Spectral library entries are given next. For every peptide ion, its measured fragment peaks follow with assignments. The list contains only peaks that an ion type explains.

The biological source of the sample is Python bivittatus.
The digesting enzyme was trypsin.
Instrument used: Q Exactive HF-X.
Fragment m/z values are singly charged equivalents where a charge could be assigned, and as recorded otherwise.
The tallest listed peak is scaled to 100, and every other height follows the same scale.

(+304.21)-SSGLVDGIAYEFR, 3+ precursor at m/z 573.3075
<peaks>
	112.09|1 immonium R-NH3
	120.08|4 immonium F
	136.08|7 immonium Y
	143.12|8 internal GL-CO
	145.06|1 internal SG
	158.09|8 y1-NH3
	171.11|3 internal GL
	173.06|2 internal DG
	175.12|15 y1
	187.11|2 internal VD-CO
	207.11|6 internal AY-CO
	215.10|9 internal VD
	235.11|6 internal AY
	240.13|4 internal SGL-H2O
	242.15|2 internal GIA
	258.14|3 internal SGL
	265.12|2 internal YE-CO
	272.12|4 internal VDG
	286.14|4 internal DGI
	293.11|4 internal YE
	305.16|10 y2-NH3
	305.21|3 intact tag
	322.19|33 y2
	357.18|2 internal DGIA
	364.15|4 internal AYE
	392.25|6 b1
	433.22|1 y3-H2O
	434.20|2 y3-NH3
	451.23|8 y3
	461.27|2 b2-H2O
	479.28|5 b2
	508.31|2 a3
	518.29|4 b3-H2O
	536.30|63 b3
	597.27|3 y4-NH3
	614.29|31 y4
	621.39|32 a4
	631.37|1 b4-H2O
	649.38|100 b4
	668.30|2 y5-NH3
	685.33|74 y5
	720.46|3 a5
	748.45|14 b5
	798.41|8 y6
	838.41|1 y7-NH3
	855.44|35 y7
	863.48|10 b6
	902.49|1 b7-H2O
	920.50|32 b7
	952.45|3 y8-H2O
	953.44|1 y8-NH3
	970.46|36 y8
	1051.52|1 y9-H2O
	1069.53|3 y9
</peaks>
ID confidence: near certain, 99%